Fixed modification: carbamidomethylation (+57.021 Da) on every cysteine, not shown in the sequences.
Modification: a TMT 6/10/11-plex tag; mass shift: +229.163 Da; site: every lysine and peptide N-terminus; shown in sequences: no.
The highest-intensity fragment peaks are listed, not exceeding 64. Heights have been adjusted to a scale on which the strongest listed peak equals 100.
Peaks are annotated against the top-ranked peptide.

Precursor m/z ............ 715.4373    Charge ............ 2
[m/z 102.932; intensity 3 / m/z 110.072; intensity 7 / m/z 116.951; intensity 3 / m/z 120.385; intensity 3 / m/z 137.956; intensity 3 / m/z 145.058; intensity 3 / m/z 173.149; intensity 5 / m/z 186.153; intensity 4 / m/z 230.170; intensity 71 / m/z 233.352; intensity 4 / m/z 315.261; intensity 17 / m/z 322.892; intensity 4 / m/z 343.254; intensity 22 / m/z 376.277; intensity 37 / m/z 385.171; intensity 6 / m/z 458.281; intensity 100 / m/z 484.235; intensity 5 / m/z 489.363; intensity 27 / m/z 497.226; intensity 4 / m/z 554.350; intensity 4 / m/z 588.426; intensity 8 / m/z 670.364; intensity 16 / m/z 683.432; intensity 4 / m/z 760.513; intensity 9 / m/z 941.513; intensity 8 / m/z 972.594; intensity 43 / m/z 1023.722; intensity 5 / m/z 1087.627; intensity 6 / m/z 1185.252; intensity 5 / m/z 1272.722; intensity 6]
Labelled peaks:
y1: 376.28
y2: 489.36
y3: 588.43
y5: 760.51
y7: 972.59
y8: 1087.63
b1: 343.25
b2: 458.28
b4: 670.36
b7: 941.51
a1: 315.26
internal PDTA: 385.17
whole tag: 230.17
Plausible peptides:
1. LDPDTAVLK: 99%
Mods: only the fixed ones
Elemental formula: C59[13C]8H114N12[15N]2O19
Error: +0.5 ppm
Explained intensity: 84%
Bonds covered: 6 of 8
Neutral mass: 1428.860 Da
Residues whose order the peaks leave open: P3-D4, T5-A6

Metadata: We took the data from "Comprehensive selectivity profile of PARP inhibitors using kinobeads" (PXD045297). The sample originates from Homo sapiens. Proteins were cut into peptides with trypsin.